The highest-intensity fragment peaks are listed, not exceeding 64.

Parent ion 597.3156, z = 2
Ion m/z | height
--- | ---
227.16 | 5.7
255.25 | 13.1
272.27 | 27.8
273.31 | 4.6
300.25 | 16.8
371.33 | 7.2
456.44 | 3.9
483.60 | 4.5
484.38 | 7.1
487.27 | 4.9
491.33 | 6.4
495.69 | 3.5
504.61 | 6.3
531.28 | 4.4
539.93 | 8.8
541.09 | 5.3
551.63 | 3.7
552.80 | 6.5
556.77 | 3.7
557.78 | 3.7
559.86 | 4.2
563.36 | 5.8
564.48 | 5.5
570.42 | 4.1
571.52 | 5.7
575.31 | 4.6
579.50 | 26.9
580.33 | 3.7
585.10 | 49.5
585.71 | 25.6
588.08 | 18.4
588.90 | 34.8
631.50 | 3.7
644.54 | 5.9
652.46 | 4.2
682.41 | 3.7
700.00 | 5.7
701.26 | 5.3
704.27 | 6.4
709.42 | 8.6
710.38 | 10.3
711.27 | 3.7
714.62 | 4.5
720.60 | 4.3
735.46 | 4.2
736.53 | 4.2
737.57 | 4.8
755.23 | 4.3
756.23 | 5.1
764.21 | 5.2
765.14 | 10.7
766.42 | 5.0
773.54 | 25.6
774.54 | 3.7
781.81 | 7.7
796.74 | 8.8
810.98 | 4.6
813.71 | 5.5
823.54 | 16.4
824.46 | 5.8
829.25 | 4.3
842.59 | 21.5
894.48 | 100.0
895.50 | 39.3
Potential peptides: {"WIALM[Oxidation]SDLTK": "99%"}
PTMs: oxidation on M5
Calculated mass: 1192.6162 Da
Explained intensity: 36%
Backbone bonds with an ion: 4 of 9
Residues the ladder does not order: W1-I2, S6-K10
Labelled peaks:
m/z 563.36: y5
m/z 710.38: y6
m/z 823.54: y7
m/z 894.48: y8
m/z 300.25: b2
m/z 371.33: b3
m/z 484.38: b4
m/z 631.50: b5
m/z 272.27: a2
m/z 456.44: a4
m/z 711.27: y6 M+1
m/z 824.46: y7 M+1
m/z 895.50: y8 M+1

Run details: Species in the dataset: Bathymodiolus thermophilus and Bathymodiolus azoricus. Sample details: material: gill tissue. Proteins were cut into peptides with trypsin. The fragment scans are low resolution (about ±0.5 m/z).